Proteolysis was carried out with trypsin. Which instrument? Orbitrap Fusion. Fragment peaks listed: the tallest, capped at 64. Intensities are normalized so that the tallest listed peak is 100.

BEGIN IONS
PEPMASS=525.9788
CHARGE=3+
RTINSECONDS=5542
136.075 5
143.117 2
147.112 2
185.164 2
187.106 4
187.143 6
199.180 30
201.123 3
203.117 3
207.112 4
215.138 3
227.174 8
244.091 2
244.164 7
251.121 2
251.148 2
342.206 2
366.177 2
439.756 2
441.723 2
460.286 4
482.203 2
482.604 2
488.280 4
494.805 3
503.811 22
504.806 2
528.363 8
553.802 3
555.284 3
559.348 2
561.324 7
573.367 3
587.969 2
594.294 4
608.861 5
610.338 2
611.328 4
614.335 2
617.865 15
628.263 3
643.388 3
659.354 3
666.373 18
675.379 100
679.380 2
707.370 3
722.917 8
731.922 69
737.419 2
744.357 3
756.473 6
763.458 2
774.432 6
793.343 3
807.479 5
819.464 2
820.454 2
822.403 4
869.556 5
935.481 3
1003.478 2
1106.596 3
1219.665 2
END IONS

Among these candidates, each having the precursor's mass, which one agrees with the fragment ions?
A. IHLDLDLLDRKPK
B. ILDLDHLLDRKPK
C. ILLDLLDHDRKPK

(B)
Ion matches (b and y): 10 for A, 15 for B and 8 for C.

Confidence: 0.99
Marked peaks: 147.112 y1, 199.180 a2, 227.174 b2, 244.164 y2, 251.148 int HL, 342.206 b3, 366.177 int LDH, 488.280 y12³⁺, 494.805 y8-H2O²⁺, 503.811 y8²⁺, 528.363 y4, 561.324 y9²⁺, 608.861 y10-H2O²⁺, 617.865 y10²⁺, 643.388 y5, 666.373 y11-H2O²⁺, 675.379 y11²⁺, 679.380 a6, 707.370 b6, 722.917 y12-H2O²⁺, 731.922 y12²⁺, 756.473 y6, 820.454 b7, 869.556 y7